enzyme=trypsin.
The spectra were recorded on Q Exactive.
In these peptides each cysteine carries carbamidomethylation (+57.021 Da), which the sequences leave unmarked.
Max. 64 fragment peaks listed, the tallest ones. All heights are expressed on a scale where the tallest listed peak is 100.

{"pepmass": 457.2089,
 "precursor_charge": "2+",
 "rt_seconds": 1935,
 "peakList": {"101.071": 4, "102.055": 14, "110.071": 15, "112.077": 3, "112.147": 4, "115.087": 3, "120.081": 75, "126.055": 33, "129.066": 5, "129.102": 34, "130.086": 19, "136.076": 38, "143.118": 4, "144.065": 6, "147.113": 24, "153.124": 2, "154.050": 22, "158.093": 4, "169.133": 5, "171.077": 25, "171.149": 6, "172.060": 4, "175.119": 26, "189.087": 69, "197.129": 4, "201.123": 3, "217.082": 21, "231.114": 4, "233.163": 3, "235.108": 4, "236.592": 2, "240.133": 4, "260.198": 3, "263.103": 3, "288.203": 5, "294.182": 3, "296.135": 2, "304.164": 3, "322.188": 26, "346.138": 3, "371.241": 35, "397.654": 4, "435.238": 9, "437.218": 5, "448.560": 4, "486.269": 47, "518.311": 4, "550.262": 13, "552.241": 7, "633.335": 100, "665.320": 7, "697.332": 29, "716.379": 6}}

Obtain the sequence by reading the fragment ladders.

In neutral form, the 2+ precursor at m/z 457.2089 has a mass of 912.403 Da.

y series, reading in from the C-terminus, initial value water plus a proton (19.018):
y1 175.119: +156.101 = R
y2 288.203: +113.084 = L/I
y3 435.238: +147.035 = M(+15.99)
y4 550.262: +115.024 = D
y5 697.332: +147.070 = F
Delta mass, final y ion to intact peptide (MH+): 216.08 = a gap, perhaps D + T, or E + S

These steps get as far as [gap 216.08]FDM[+15.9949]LR, leaving the gaps open. I and L are not distinguished.

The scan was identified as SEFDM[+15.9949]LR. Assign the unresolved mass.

- SE: calculated 216.075, observed 216.08
Whole peptide: calculated 912.401 Da, measured 912.403.

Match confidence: 99%
Fragment annotation: {"175.119": "y1", "288.203": "y2", "435.238": "y3", "550.262": "y4", "697.332": "y5", "217.082": "b2", "158.093": "y1-NH3", "371.241": "y3-CH4SO", "486.269": "y4-CH4SO", "633.335": "y5-CH4SO", "346.138": "b3-H2O", "189.087": "a2", "102.055": "immonium E", "120.081": "immonium F"}